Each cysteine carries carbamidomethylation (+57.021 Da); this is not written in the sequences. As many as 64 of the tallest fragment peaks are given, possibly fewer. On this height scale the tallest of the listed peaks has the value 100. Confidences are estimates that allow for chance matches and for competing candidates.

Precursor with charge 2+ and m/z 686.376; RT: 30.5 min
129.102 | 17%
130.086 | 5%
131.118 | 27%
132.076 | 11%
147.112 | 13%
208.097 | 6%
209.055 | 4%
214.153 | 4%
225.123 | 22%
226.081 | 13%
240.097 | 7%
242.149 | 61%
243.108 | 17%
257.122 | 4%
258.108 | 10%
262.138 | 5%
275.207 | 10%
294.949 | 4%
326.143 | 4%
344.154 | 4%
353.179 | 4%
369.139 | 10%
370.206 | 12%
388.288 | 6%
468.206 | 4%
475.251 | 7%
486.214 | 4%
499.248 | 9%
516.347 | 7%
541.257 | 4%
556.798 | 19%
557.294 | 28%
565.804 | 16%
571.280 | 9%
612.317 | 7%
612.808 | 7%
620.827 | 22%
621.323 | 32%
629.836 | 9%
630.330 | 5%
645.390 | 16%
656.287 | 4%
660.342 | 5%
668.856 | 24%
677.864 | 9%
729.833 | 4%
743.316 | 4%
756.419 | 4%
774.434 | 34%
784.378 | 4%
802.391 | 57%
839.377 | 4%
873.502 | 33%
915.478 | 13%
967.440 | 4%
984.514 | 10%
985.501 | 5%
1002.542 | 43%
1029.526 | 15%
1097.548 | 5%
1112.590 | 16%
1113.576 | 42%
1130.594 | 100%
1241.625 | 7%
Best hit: LQQEVEEQLKK
ID confidence: 0.99
Mods: none
Elemental formula: C59H102N16O21
Calculated mass: 1370.7405 Da
Matched intensity: 69%
Cleavages seen: 10 of 10
Protein match: HAUS augmin-like complex subunit 4 (HAUS4, Q9H6D7)
Position in protein: 164-174
Observed mass: 1370.737 Da
Residues the ladder does not order: none
Explained peaks:
129.10 y_1-H2O
130.09 y_1-NH3
147.11 y_1
214.15 a_2
225.12 b_2-NH3
240.10 internal QE-H2O
242.15 b_2
257.12 internal QQ
258.11 internal QE
275.21 y_2
353.18 b_3-NH3
370.21 b_3
388.29 y_3
486.21 internal QEVE
499.25 b_4
516.35 y_4
556.80 y_9-H2O^2
557.29 y_9-NH3^2
565.80 y_9^2
620.83 y_10-H2O^2
621.32 y_10-NH3^2
629.84 y_10^2
645.39 y_5
677.86 p-NH3^2
756.42 y_6-H2O
774.43 y_6
839.38 b_7-NH3
873.50 y_7
967.44 b_8-NH3
1002.54 y_8
1097.55 b_9
1112.59 y_9-H2O
1113.58 y_9-NH3
1130.59 y_9
1241.63 y_10-NH3

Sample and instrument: The sample was taken from Homo sapiens. The digestion used trypsin. Tandem mass spectra were obtained by HCD.